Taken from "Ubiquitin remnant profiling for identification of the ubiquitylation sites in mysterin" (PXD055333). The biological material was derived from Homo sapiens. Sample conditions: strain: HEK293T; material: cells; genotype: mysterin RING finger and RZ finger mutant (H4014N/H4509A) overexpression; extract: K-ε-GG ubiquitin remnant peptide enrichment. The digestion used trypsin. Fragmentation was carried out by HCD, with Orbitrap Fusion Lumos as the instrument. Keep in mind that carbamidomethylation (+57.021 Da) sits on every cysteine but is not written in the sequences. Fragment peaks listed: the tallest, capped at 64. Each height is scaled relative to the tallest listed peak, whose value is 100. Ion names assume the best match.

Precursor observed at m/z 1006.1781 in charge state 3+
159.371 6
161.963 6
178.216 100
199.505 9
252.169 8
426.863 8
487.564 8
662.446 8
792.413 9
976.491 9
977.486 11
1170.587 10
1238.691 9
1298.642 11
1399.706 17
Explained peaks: 792.413 (y6) | 976.491 (b8) | 977.486 (b8 13C) | 1298.642 (y10) | 1399.706 (y11)
Peptide: FPQNYNLVTENLALTEYTLYLGFHR
Certainty: about even
Other possibilities: nothing close